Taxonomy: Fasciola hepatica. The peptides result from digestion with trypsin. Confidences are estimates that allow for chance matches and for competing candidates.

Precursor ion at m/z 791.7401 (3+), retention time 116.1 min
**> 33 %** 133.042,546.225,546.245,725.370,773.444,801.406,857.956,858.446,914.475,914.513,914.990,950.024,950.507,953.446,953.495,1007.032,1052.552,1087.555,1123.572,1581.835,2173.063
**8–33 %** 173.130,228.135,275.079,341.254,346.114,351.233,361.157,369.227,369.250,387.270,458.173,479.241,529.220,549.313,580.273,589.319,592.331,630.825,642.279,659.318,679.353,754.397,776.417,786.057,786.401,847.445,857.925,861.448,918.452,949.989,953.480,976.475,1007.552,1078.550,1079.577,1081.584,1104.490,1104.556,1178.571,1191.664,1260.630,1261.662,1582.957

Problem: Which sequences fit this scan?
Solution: SLC[Carbamidomethyl]NAILNNLHAVYPLTTC[Carbamidomethyl]AK
Confidence: firm
Other contenders: none found

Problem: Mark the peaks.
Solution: 133.042 C(cam) immonium, 173.130 a2, 361.157 b3, 458.173 b4-NH3, 546.225 b5, 580.273 y5, 630.825 y11++, 642.279 b6-NH3, 659.318 b6, 754.397 b7-H2O, 786.057 prec-NH3+++, 801.406 y14++, 857.956 y15++, 950.024 y17++, 953.480 y8, 1007.032 y18++, 1052.552 y9, 1078.550 b19++, 1123.572 y10, 1260.630 y11, 2173.063 y19

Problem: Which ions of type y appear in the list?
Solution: y5, y8, y9, y10, y11, y14, y15, y17, y18 and y19.

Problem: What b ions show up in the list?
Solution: b3, b5, b6 and b19.

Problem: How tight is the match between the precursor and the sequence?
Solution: The calculated value is m/z 791.7400, and the resulting error is +0.2 ppm.

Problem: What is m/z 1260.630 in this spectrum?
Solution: The signal at m/z 1260.630 is annotated y11: the last 11 residues (HAVYPLTTCAK), charge 1+.